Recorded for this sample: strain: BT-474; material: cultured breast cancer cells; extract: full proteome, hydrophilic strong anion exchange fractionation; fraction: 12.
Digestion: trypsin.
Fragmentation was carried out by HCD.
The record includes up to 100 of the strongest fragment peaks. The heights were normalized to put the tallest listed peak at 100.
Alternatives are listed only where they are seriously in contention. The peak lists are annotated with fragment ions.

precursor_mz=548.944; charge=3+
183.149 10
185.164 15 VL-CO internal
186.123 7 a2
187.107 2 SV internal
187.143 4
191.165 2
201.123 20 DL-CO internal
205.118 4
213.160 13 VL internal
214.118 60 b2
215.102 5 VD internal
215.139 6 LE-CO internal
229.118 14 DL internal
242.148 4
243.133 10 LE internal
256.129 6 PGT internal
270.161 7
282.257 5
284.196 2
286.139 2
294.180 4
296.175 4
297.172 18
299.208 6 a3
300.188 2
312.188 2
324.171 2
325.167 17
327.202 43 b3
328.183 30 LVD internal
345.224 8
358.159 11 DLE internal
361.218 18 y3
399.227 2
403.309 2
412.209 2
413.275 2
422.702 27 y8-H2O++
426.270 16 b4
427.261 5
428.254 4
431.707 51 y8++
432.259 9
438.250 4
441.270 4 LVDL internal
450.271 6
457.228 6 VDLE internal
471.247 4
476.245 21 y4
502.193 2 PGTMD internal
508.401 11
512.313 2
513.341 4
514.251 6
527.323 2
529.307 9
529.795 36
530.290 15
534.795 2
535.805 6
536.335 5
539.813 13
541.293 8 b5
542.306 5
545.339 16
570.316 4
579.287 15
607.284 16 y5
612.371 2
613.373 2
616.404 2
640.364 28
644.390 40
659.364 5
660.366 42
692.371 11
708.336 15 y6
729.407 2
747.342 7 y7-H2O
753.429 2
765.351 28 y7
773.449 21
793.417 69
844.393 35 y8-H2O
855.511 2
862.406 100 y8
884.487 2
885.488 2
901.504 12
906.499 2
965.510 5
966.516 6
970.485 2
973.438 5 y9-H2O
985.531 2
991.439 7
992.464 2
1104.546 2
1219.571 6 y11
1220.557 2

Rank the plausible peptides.
[+43.0058]-AVLVDLEPGTMDSVR
Match probability: 99%

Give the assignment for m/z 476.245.
m/z 476.245 is y4: the last 4 residues (DSVR), charge 1+.